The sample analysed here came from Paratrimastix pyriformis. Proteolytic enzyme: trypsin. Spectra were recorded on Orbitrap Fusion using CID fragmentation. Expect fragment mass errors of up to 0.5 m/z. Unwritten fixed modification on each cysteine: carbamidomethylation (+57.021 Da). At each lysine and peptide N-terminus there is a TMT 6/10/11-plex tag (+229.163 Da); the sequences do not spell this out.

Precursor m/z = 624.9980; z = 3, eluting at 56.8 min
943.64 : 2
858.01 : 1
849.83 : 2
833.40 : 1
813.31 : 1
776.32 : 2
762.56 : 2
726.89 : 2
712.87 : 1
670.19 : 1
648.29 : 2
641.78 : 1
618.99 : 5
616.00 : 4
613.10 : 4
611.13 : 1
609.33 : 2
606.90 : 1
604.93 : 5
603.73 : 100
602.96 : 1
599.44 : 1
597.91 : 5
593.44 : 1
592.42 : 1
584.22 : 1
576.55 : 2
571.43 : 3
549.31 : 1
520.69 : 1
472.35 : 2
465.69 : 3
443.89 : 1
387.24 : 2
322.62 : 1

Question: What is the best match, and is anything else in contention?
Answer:
1. REEELGPGQGGIVM[Oxidation]R (99%)

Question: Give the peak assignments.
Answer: 387.24 b4++, 465.69 y9++, 472.35 b6++, 618.99 prec-H2O+++, 648.29 y6, 776.32 y7